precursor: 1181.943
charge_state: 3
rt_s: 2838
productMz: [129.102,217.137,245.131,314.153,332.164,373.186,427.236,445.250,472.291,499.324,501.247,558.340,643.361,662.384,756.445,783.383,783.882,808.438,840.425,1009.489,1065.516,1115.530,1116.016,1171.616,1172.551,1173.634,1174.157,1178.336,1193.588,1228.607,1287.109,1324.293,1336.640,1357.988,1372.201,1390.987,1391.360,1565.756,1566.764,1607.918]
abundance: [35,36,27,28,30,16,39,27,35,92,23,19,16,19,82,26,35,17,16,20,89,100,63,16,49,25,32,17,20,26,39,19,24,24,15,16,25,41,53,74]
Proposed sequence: LSPFGGPGAEQVNKIVAAELPFQQPSSLAGFAGCR
Posterior probability: 60%
Neutral mass: 3542.807 Da
Identified fragments: 427.236 b4-H2O+; 445.250 b4+; 783.383 y15++; 783.882 y15++ M+1; 1065.516 y11+; 1193.588 y12+; 1372.201 y26-NH3++; 1565.756 y15+; 1566.764 y15+ M+1
Probable co-eluting peptide: VGLKMNLPAASLNGLVEALPSLR [z=2] - 472.291 y4+; 643.361 b6+; 756.445 b7+; 1607.918 y16+

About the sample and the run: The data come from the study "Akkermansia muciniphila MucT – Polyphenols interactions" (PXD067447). The origin of the sample is Akkermansia muciniphila ATCC BAA-835. Sample conditions: strain: MucT (ATCC BAA-835); material: cells; medium: basal medium; treatment: vehicle control; time: 12 h. Protease used: trypsin. Fragmentation by HCD; spectra measured on Orbitrap Exploris 480.